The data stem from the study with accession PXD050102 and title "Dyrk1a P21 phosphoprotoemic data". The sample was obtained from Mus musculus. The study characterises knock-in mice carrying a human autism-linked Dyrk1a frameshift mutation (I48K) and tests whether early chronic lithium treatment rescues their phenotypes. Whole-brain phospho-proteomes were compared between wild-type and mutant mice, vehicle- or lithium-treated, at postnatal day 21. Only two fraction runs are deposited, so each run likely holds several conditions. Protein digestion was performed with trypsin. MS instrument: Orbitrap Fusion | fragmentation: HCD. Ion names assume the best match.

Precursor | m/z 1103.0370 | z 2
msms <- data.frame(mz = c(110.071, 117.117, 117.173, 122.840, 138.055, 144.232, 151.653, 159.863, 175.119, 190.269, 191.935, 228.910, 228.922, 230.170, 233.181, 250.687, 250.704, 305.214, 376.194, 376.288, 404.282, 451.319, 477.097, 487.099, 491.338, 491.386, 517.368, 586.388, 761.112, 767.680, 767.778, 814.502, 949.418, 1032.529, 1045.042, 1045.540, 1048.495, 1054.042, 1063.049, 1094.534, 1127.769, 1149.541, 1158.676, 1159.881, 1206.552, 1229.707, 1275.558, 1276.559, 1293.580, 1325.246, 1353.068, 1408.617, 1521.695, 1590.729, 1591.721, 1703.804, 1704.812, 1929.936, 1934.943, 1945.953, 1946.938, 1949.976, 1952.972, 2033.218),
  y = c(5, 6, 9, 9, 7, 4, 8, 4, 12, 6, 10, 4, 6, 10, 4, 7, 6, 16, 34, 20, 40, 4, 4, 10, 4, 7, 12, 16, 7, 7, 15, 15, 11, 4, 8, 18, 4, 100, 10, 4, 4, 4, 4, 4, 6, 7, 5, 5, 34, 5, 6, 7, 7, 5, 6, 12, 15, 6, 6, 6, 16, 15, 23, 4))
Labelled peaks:
  175.119 y_1
  305.214 cleaved tag
  376.194 y_3
  376.288 a_1
  404.282 b_1
  517.368 b_2
  586.388 b_3-H3PO4
  814.502 b_5-H3PO4
  949.418 y_8
  1048.495 y_9
  1054.042 p-H3PO4 2+
  1094.534 p-NH3 2+
  1149.541 y_10
  1158.676 b_9-H3PO4
  1206.552 y_11
  1229.707 b_10-H3PO4
  1275.558 y_12-H2O
  1276.559 y_12-NH3
  1293.580 y_12
  1408.617 y_13
  1521.695 y_14
  1590.729 y_15-H3PO4
  1591.721 y_15-H3PO4 isotope
  1703.804 y_16-H3PO4
  1704.812 y_16-H3PO4 isotope
Call: (+304.21)-VLS(+79.97)LDSGTVAC(+57.02)LNDSNR 0.99
Chemical formula: C81[13C]7H151N24[15N]2O35PS
Calculated mass: 2204.0469 Da
Precursor mass error: +5.7 ppm
Explained intensity: 57%
Bond coverage: 11 of 16
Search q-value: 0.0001
Species: Mus musculus
Measured neutral mass: 2204.059 Da